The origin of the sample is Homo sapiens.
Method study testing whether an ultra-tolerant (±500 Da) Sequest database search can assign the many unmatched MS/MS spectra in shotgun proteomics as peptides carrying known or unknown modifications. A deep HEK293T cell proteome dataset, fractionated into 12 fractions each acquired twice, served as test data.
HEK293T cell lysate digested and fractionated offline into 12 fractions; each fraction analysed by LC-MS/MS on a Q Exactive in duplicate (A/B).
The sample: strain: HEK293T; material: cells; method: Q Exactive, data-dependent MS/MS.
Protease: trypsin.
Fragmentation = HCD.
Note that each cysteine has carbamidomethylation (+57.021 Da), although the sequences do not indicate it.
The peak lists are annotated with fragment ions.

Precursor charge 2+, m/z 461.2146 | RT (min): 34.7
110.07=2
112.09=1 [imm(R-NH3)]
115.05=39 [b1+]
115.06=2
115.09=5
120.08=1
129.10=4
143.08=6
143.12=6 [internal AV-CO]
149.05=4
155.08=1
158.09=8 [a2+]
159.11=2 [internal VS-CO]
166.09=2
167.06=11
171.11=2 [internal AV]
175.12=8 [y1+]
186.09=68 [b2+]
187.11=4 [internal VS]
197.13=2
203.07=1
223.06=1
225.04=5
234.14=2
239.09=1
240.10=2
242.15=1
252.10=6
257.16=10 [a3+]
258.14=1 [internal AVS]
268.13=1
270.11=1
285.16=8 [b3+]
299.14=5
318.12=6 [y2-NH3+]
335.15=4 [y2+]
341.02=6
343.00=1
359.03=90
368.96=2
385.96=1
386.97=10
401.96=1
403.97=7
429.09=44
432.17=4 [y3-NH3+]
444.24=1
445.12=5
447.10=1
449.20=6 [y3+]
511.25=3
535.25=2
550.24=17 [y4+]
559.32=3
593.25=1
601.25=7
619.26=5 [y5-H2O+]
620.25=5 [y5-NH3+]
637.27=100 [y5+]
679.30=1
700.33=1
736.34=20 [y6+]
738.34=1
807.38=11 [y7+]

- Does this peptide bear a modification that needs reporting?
  The answer is yes: carbamylation on the N-terminus.

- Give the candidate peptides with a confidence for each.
  [Carbamyl]-AAVSTNCR - confident, 99%